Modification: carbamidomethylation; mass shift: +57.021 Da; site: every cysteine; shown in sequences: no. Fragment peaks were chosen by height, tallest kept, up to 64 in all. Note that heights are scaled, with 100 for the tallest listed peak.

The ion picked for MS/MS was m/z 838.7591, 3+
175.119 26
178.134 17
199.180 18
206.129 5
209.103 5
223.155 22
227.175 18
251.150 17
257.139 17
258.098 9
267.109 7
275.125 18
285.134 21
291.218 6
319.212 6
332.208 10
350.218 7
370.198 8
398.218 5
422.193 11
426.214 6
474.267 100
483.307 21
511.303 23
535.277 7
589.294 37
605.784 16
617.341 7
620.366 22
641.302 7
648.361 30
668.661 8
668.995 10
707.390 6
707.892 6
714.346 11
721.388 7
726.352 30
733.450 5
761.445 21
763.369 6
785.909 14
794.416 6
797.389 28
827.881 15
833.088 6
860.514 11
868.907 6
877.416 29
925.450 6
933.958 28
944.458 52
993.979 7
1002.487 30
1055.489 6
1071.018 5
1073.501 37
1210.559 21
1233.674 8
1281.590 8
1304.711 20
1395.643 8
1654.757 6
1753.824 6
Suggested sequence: LLFHHIVTSANAHEFAHN(deam)GIER
Posterior probability: 0.99
Mods: deamidation on N18
Formula: C113H168N34O32
Backbone bonds with an ion: 16 of 21
Protein: HTH-type transcriptional regulator LuxT (luxT, B6ERN7)
Position in protein: 102-123
Organism: Aliivibrio salmonicida
Order not fixed by the main ion series: T8-A10, G19-E21
Fragment assignments: 175.119 y1; 474.267 y4; 589.294 y5; 726.352 y6; 797.389 y7; 944.458 y8; 1073.501 y9; 1210.559 y10; 605.784 y10^2+; 1281.590 y11; 641.302 y11^2+; 1395.643 y12; 1654.757 y15; 827.881 y15^2+; 1753.824 y16; 877.416 y16^2+; 933.958 y17^2+; 1002.487 y18^2+; 1071.018 y19^2+; 714.346 y19^3+; 763.369 y20^3+; 227.175 b2; 511.303 b4; 648.361 b5; 761.445 b6; 860.514 b7; 1233.674 b11; 617.341 b11^2+; 1304.711 b12; 721.388 b13^2+; 785.909 b14^2+; 1055.489 y9-H2O; 868.907 y16-NH3^2+; 925.450 y17-NH3^2+; 993.979 y18-NH3^2+; 199.180 a2; 483.307 a4; 620.366 a5; 733.450 a6; 833.088 prec-NH3^3+; 209.103 AH internal; 223.155 HI-CO internal; 251.150 HI internal; 257.139 FH-CO internal; 267.109 HE internal; 275.125 HH internal; 285.134 FH internal; 350.218 HIV internal; 398.218 LFH internal; 422.193 FHH internal; 535.277 LFHH internal

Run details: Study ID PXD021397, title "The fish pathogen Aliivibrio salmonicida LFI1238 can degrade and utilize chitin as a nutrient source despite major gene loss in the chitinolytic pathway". Species of origin: Aliivibrio salmonicida LFI1238. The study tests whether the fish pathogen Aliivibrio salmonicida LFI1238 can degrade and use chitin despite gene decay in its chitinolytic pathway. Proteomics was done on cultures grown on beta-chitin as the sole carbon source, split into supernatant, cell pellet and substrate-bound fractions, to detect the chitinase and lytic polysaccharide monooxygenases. The protease used was trypsin. Mass spectrometer Q Exactive, fragmentation HCD.